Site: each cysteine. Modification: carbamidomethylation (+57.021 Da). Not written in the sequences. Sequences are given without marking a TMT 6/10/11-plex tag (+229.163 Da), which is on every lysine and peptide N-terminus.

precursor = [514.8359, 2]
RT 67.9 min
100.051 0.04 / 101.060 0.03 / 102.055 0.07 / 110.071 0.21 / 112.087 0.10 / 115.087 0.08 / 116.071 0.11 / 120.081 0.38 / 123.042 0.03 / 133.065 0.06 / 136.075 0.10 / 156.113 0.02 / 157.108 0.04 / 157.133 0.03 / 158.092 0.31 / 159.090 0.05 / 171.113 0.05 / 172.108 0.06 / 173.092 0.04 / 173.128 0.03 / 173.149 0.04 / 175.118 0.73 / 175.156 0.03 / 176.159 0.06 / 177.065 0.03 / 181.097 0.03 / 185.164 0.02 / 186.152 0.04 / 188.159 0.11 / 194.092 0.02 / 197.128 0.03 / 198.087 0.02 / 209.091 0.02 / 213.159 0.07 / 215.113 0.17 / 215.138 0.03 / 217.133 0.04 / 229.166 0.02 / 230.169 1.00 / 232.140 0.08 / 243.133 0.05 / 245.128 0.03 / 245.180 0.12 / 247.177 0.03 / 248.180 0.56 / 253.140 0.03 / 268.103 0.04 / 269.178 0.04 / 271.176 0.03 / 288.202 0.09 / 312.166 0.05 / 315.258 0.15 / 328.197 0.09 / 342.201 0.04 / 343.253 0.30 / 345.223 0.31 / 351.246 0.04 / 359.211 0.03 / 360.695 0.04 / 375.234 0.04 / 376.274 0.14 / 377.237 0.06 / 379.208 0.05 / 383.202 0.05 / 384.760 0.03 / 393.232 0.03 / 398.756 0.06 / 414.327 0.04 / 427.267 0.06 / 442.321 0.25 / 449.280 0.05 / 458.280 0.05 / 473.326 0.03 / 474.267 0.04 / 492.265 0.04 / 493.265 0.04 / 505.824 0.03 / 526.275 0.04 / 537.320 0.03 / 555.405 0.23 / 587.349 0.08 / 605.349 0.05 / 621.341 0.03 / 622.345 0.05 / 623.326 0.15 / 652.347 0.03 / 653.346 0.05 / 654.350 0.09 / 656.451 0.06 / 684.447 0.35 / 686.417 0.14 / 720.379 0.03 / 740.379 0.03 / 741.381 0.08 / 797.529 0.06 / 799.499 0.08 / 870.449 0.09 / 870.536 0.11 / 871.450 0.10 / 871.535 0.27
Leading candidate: LVLELGR
Chance of being right: 50%
Runners-up: IVLEIGR [50%]
The sequence fits with Ile and with Leu.
Precursor neutral mass: 1027.657 Da
Assignments, assuming the first: y1 at 175.118, y2 at 232.140, y3 at 345.223, y4 at 474.267, y5 at 587.349, y6 at 686.417, b1 at 343.253, b2 at 442.321, b3 at 555.405, b4 at 684.447, b5 at 797.529, y1-18 at 157.108, y1-17 at 158.092, y2-17 at 215.113, y3-17 at 328.197, a1 at 315.258, a2 at 414.327, a4 at 656.451, parent-18^2 at 505.824, internal-VLE at 342.201, imm E at 102.055, imm R-17 at 112.087, cleaved tag at 230.169

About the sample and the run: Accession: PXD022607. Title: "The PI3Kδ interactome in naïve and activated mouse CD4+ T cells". Origin (species): Mus musculus. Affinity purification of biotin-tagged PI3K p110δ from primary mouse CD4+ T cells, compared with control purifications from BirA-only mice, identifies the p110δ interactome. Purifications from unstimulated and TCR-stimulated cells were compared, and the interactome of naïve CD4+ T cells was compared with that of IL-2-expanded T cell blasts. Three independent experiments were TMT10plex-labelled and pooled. Recorded for this sample: material: CD4+ T cell blasts; extract: streptavidin affinity purification; mixed: p110δ-AviTag vs control pull-down, unstimulated vs TCR-stimulated. Cleavage enzyme: trypsin. Measured on Q Exactive Plus (HCD).